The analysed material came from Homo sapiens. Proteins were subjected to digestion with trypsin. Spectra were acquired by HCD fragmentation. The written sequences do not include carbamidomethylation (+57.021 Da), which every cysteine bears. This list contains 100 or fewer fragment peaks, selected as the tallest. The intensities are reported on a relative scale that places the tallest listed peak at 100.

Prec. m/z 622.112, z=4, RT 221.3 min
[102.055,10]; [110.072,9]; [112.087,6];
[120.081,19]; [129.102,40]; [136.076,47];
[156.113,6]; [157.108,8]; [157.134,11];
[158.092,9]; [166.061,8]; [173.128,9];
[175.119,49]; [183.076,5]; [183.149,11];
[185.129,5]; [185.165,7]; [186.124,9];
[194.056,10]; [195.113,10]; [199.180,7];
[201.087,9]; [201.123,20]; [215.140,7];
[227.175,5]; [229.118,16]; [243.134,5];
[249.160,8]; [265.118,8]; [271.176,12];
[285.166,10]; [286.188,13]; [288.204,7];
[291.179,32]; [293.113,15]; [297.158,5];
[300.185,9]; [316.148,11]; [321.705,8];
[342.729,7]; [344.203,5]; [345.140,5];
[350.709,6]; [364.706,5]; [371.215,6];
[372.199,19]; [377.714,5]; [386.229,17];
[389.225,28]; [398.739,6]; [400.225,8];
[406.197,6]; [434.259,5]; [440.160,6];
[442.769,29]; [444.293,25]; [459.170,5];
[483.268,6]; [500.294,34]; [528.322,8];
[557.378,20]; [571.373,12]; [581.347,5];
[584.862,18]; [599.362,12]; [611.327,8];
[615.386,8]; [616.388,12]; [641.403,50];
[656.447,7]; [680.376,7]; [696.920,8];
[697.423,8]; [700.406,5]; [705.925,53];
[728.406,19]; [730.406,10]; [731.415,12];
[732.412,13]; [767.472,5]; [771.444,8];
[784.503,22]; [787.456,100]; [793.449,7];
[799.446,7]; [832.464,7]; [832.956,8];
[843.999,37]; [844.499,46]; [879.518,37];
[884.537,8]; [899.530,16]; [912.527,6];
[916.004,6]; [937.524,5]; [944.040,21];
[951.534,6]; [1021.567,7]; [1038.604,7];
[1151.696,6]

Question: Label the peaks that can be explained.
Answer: 102.055 -> imm. E, 112.087 -> imm. R-NH3, 136.076 -> imm. Y, 157.108 -> y1-H2O, 157.134 -> int. AL-CO, 158.092 -> y1-NH3, 175.119 -> y1, 183.076 -> int. EA-H2O, 185.129 -> int. AL, 199.180 -> int. LL-CO, 201.087 -> int. EA, 201.123 -> int. VE-CO, 215.140 -> int. EL-CO, 227.175 -> int. LL, 229.118 -> int. VE, 243.134 -> int. EL, 265.118 -> int. YE-CO, 271.176 -> y2-NH3, 285.166 -> b2, 288.204 -> y2, 291.179 -> b5-H2O++, 293.113 -> int. YE, 300.185 -> b5++, 344.203 -> a3, 364.706 -> b6++, 372.199 -> b3, 400.225 -> b7++, 406.197 -> int. LYE, 444.293 -> y4, 483.268 -> b4-NH3, 500.294 -> b4, 528.322 -> y9++, 557.378 -> y5, 581.347 -> b5-H2O, 584.862 -> y10++, 599.362 -> b5, 641.403 -> y11++, 656.447 -> y6, 696.920 -> y12-H2O++, 697.423 -> y12-H2O++ iso1, 700.406 -> a6, 705.925 -> y12++, 728.406 -> b6, 767.472 -> y7-NH3, 771.444 -> a7, 784.503 -> y7, 787.456 -> y13++, 799.446 -> b7, 843.999 -> y14++, 844.499 -> y14++ iso1, 879.518 -> y15++, 884.537 -> a8, 899.530 -> y8, 912.527 -> b8, 944.040 -> y16++, 1021.567 -> b17++, 1038.604 -> y9-NH3, 1151.696 -> y10-NH3

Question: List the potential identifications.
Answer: RQSKVEALYELLRDQVLGVLR
Assignment confidence: firm, 99%
Could also be: nothing close

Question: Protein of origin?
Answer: Tumor necrosis factor alpha-induced protein 2 (TNFAIP2, Q03169), residues 121 to 141.